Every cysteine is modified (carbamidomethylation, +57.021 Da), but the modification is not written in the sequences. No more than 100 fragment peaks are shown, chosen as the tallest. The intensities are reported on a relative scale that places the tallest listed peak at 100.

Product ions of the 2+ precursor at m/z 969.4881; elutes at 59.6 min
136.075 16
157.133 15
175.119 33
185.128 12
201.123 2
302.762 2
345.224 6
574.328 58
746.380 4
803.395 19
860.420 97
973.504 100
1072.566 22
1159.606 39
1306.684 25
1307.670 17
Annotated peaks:
y1+ +R 175.119
y3+ +AV 345.224
y6+ +SAA 574.328
y8+ +GD 746.380
y9+ +G 803.395
y10+ +G 860.420
y11+ +I 973.504
y12+ +V 1072.566
y13+ +S 1159.606
y14+ +F 1306.684
b2+ +AI 185.128
a2+ 157.133
int(IS) 201.123
Possible sequences:
1. AISSSDAFSVIGGGDSAAAVR: 0.99
Calculated monoisotopic mass: 1936.9490 Da
Cleavages seen: 11 of 20
Neutral mass: 1936.962 Da

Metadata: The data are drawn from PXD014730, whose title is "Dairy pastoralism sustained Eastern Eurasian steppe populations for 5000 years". Conditions of this sample: organism: Homo sapiens (ancient); material: dental calculus; extract: demineralized, SP3 protein extraction. Enzyme: trypsin. Spectra were acquired on Q Exactive.